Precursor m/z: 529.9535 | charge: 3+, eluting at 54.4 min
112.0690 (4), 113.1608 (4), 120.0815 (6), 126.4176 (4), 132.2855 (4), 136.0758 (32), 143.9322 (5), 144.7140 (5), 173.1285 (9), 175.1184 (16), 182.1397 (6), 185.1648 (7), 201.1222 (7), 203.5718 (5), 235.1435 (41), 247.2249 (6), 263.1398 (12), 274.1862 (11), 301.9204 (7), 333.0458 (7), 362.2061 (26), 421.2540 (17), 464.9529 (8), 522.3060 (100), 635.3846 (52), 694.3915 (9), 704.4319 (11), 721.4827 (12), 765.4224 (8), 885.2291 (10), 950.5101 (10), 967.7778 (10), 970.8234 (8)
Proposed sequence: YVVLYDAELTFVR - 99%
Formula: C76H114N16O21 | Calculated monoisotopic mass: 1586.8344 Da | Error: +2.7 ppm | Backbone bonds with an ion: 7 of 12
Peak assignments:
175.1184 → y1
274.1862 → y2
421.2540 → y3
522.3060 → y4
635.3846 → y5
263.1398 → b2
362.2061 → b3
235.1435 → a2
120.0815 → immonium F
136.0758 → immonium Y

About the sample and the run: The sample is from Homo sapiens. Enzyme used for proteolysis: trypsin. Fragmentation was carried out by HCD.